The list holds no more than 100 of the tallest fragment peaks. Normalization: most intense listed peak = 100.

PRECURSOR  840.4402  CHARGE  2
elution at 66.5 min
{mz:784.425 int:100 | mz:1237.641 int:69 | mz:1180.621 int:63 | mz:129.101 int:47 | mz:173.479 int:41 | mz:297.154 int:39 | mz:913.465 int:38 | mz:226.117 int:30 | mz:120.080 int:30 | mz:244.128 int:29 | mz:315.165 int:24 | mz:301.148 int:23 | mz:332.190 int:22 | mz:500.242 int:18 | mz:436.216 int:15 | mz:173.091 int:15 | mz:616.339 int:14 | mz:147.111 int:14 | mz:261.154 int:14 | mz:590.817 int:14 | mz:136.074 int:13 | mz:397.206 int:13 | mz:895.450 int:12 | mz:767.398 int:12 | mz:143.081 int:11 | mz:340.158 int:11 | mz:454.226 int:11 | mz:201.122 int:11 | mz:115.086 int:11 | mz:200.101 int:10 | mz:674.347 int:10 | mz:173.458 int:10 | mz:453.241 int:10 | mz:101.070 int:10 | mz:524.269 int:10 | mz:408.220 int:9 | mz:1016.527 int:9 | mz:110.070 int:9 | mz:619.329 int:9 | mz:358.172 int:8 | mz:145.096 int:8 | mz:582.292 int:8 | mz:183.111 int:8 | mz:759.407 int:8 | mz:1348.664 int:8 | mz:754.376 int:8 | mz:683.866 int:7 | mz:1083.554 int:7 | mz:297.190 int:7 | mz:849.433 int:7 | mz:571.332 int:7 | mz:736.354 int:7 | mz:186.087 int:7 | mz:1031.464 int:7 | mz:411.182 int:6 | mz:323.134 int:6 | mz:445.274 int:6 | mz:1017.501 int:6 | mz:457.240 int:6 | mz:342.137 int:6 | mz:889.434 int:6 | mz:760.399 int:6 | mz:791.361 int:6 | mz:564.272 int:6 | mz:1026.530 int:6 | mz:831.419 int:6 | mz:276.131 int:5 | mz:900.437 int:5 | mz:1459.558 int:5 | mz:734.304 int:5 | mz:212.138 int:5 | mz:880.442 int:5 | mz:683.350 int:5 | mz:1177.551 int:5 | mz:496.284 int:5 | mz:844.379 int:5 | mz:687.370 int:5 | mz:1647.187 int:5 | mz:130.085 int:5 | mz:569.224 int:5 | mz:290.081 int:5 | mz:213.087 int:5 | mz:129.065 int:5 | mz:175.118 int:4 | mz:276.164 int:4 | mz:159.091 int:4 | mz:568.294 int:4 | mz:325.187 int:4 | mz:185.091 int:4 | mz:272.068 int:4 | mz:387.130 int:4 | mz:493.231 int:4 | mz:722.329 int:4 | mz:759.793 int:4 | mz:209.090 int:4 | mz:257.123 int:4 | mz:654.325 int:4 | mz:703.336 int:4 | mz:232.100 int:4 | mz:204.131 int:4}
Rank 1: [Carbamyl]-VTAQGPGLEPAGNIANK
Certainty: fairly confident
Elemental formula: C71H118N22O25
Calculated monoisotopic mass: 1678.8638 Da
Precursor mass error: +1.2 ppm
Residues whose order the peaks leave open: P6-G7, G12-N13
Annotation: 101.070 (imm. Q), 115.086 (a1), 129.065 (int(AG)), 129.101 (y1-H2O), 130.085 (y1-NH3), 143.081 (b1), 145.096 (int(TA-CO)), 147.111 (y1), 173.091 (int(TA)), 186.087 (int(QG)), 200.101 (int(AQ)), 226.117 (b2-H2O), 244.128 (b2), 257.123 (int(AQG)), 261.154 (y2), 297.154 (b3-H2O), 301.148 (int(TAQ)), 315.165 (b3), 325.187 (int(GPGL)), 332.190 (y3), 340.158 (int(QGPG)), 358.172 (int(TAQG)), 397.206 (int(PGLE)), 445.274 (y4), 453.241 (int(PAGNI)), 457.240 (y9++), 500.242 (b5), 590.817 (y12++), 616.339 (y6), 619.329 (y13++), 654.325 (b7), 674.347 (y14-H2O++), 683.350 (y14++), 687.370 (y7), 760.399 (y16-H2O++), 767.398 (b8), 784.425 (y8), 831.419 (prec-H2O++), 895.450 (y9-H2O), 913.465 (y9), 1180.621 (y12), 1237.641 (y13), 1348.664 (b14)

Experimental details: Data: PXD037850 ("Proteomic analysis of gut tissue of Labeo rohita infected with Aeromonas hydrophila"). Material from Labeo rohita was analysed. Recorded for this sample: material: intestine tissue; treatment: vehicle (PBS injection); time: 48 hours post infection. Digestion was done with trypsin. Fragmentation by HCD; spectra measured on Orbitrap Fusion.